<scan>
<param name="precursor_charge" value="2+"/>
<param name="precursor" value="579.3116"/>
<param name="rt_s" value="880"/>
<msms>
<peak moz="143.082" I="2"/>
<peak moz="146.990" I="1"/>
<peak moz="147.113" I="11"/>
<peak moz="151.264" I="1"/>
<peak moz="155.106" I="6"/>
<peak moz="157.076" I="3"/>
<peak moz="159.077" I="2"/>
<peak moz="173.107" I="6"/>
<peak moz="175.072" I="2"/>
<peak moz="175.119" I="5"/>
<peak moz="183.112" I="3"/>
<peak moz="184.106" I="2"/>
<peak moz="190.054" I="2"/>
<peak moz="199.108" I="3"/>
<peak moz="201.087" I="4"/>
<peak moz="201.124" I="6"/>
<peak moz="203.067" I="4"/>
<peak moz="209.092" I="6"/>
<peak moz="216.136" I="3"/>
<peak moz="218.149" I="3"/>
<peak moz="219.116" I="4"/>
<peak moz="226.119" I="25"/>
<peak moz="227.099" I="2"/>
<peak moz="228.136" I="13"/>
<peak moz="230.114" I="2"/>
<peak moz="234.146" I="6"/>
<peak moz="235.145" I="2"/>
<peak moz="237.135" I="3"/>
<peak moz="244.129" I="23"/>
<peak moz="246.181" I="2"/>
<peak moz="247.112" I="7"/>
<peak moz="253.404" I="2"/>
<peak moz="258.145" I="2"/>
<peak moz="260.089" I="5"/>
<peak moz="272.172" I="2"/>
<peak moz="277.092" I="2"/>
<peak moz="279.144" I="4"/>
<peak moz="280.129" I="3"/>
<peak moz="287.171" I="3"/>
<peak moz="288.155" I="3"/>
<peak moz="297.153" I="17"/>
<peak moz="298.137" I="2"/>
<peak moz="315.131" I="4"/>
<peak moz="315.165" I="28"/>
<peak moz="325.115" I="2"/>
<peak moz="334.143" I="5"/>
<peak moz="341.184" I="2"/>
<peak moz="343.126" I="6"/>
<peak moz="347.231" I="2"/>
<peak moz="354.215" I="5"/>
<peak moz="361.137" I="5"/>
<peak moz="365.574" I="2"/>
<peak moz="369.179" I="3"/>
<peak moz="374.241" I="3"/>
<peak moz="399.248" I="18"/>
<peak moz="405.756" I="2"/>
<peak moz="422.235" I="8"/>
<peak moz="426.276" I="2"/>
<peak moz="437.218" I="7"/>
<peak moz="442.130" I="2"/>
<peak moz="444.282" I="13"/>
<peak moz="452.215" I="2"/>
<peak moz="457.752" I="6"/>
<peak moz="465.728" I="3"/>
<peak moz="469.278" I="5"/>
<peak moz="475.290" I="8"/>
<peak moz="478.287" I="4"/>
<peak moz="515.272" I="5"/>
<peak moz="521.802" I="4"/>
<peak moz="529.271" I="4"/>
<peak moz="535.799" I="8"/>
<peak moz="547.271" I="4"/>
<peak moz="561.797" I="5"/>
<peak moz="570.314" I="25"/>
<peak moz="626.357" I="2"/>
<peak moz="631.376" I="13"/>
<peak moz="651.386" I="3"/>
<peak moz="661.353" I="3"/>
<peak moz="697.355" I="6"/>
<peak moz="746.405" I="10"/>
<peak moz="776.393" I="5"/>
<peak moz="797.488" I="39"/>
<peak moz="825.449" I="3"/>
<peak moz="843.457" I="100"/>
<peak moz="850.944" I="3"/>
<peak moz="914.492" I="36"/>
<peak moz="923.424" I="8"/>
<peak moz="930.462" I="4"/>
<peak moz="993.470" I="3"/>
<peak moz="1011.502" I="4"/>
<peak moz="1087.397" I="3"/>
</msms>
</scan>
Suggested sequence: DKAPDGVTQVK (confidence 99%)
Modified residues: none
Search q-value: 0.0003
Precursor neutral mass: 1156.609 Da
Residues the ladder does not order: G6-V7
Identified fragments:
147.113 → y_1
183.112 → int VT-H2O
201.124 → int VT
216.136 → a_2
226.119 → b_2-H2O
227.099 → b_2-NH3
228.136 → int QV
230.114 → int TQ
244.129 → b_2
246.181 → y_2
258.145 → int GVT
287.171 → a_3
297.153 → b_3-H2O
298.137 → b_3-NH3
315.165 → b_3
369.179 → int PDGV
374.241 → y_3
422.235 → y_8++
457.752 → y_9++
475.290 → y_4
521.802 → y_10++
570.314 → precursor-H2O++
631.376 → y_6
746.405 → y_7
825.449 → y_8-H2O
843.457 → y_8
914.492 → y_9
1011.502 → b_10

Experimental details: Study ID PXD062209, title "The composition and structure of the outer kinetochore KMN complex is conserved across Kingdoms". The specimen is from Arabidopsis thaliana. Conditions of this sample: material: cell suspension culture; extract: GSrhino affinity purification, on-bead digest. Cleaved with trypsin. The experiment used Q Exactive as its mass spectrometer.